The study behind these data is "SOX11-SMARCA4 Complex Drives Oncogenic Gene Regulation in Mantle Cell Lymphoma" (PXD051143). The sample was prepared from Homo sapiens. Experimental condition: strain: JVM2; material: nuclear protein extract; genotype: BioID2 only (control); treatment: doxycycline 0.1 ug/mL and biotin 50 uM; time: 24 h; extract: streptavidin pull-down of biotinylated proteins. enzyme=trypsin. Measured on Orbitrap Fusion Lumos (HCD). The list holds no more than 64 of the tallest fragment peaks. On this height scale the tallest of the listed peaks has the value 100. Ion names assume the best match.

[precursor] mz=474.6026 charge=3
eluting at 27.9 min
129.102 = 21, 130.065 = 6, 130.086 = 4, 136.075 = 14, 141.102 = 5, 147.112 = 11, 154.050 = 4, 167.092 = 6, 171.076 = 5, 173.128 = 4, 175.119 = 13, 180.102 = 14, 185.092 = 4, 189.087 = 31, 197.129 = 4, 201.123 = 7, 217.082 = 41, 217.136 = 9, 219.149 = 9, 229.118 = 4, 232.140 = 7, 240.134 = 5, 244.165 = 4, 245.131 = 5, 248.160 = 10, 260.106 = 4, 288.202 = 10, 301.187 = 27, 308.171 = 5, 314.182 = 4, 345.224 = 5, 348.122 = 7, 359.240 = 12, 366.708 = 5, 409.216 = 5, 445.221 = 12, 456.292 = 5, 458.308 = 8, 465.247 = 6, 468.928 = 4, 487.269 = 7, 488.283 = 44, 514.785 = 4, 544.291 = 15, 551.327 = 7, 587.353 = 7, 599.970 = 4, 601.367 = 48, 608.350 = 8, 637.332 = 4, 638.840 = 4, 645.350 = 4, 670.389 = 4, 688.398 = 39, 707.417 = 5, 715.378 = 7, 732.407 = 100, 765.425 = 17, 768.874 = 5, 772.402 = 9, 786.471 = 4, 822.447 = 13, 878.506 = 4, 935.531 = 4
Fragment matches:
147.11	y1 +K
301.19	y3 +PG
608.35	y5 +LH(+57.02)
707.42	y6 +V
822.45	y7 +D
935.53	y8 +I
487.27	b4
715.38	b6 +ID
129.10	y1-H2O
130.09	y1-NH3
638.84	y11-NH3++
240.13	b2-NH3
468.93	precursor-NH3+++
Ranking:
1. KQMVIDVLH(+57.02)PGK (prob. 20%)
2. KQM(+57.02)VIDVLHPGK (prob. 15%)
Too few site-determining ions to place the modification firmly.
Observed mass: 1420.786 Da